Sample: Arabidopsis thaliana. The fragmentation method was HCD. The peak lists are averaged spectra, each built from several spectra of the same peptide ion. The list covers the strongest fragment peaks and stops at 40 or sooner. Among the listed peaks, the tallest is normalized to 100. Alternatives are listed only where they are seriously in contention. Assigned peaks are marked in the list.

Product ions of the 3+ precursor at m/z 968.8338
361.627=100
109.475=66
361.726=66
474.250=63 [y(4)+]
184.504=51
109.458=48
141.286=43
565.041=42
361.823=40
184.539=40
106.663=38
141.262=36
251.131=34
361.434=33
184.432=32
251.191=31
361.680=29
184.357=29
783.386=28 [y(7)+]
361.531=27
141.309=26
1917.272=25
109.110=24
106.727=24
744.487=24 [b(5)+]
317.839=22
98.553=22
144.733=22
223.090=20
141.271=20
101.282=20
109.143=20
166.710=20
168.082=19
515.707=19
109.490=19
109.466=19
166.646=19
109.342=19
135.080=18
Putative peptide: (+304.21)-IGGVIGYDNTLWN(+0.98)GSVVAPPDAPMR (prob. 40%) or (+304.21)-IGGVIGYDN(+0.98)TLWNGSVVAPPDAPMR (prob. 20%) or anything else (prob. 40%)